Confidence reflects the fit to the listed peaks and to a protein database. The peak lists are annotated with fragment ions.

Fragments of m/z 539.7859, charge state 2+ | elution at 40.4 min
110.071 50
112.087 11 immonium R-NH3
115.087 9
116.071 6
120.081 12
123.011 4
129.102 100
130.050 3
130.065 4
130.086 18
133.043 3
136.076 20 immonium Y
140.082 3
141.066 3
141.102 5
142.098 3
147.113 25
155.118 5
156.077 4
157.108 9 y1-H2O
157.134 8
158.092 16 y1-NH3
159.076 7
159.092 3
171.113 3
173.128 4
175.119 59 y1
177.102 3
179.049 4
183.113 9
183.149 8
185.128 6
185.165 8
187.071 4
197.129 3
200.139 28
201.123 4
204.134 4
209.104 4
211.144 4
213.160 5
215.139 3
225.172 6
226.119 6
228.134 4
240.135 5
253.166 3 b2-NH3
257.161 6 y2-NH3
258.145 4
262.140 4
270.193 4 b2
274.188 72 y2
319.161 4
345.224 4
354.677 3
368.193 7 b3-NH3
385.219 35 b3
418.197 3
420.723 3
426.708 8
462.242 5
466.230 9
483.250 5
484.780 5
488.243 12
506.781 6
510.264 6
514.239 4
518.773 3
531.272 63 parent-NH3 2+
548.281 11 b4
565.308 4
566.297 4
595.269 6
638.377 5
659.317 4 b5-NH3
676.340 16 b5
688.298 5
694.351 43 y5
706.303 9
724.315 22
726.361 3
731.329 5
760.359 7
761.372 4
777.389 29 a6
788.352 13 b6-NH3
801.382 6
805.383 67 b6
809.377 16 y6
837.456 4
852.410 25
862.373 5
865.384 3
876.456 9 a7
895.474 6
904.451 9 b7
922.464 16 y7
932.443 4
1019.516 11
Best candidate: RLDYQEVR
Est. probability: 0.99
Modifications: none
Formula: C46H75N15O15
Bond coverage: 7 of 7

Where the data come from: Proteins were cut into peptides with trypsin. Which instrument and fragmentation? Orbitrap Exploris 480 and HCD.